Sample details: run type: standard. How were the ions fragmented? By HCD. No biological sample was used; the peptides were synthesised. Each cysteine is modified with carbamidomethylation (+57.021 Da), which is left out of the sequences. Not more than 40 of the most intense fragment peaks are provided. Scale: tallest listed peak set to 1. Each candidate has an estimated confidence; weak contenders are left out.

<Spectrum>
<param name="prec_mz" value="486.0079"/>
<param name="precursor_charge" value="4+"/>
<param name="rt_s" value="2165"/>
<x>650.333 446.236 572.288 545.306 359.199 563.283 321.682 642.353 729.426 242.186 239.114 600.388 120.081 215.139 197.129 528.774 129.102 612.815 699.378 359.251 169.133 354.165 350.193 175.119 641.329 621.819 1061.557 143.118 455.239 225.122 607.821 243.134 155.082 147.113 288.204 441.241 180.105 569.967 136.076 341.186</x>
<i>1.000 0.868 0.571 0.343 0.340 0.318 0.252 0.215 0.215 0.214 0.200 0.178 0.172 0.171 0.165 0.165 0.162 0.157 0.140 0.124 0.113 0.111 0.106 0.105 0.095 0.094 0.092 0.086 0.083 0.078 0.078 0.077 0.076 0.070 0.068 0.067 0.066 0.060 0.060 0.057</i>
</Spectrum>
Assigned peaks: 175.119 -> y1, 180.105 -> y3++, 446.236 -> y4, 545.306 -> y5, 642.353 -> y6, 321.682 -> y6++, 699.378 -> y7, 350.193 -> y7++, 239.114 -> b2, 455.239 -> b8++, 528.774 -> b9++, 572.288 -> b10++, 621.819 -> b11++, 650.333 -> b12++, 341.186 -> y7-H2O++, 563.283 -> b10-H2O++, 612.815 -> b11-H2O++, 641.329 -> b12-H2O++, 155.082 -> internal GP, 169.133 -> internal PV-CO, 197.129 -> internal PV, 120.081 -> imm F
Suggested sequence: THGWSRAIFSVGPVSPSR [near certain]
Formula: C87H133N27O24 | Calculated mass: 1940.0017 Da | Precursor mass error: +0.4 ppm | Backbone bonds with an ion: 10 of 17 | Observed mass: 1940.002 Da | Residues whose order the peaks leave open: T1-H2, G3-I8, P16-S17